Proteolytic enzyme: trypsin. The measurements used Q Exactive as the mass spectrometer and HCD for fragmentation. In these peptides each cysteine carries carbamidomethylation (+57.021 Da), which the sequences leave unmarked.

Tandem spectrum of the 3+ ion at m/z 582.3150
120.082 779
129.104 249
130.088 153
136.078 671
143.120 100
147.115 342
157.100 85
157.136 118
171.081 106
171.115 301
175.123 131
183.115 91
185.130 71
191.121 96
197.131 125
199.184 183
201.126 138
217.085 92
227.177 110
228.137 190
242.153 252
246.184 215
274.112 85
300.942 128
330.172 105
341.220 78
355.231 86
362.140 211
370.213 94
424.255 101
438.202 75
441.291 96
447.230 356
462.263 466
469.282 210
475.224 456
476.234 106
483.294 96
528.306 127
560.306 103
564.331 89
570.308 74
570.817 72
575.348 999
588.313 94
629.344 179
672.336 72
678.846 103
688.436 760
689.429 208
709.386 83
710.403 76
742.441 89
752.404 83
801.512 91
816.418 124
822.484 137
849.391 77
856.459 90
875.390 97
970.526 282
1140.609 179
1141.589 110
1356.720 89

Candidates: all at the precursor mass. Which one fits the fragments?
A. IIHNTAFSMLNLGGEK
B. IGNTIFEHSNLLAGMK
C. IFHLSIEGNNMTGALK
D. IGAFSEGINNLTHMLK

D, i.e. IGAFSEGINNLTHMLK. Ion types: b and y; matched: 3 for A, 4 for B, 2 for C and 13 for D.

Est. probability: 99%
Peaks accounted for: 120.08: immonium F, 129.10: y1-H2O, 130.09: y1-NH3, 143.12: a2, 147.12: y1, 171.12: b2, 242.15: b3, 528.31: y4, 570.82: y10++, 629.34: y5, 678.85: y12++, 742.44: y6, 752.40: y13++, 816.42: y15++, 856.46: y7, 970.53: y8, 1140.61: y10, 1356.72: y12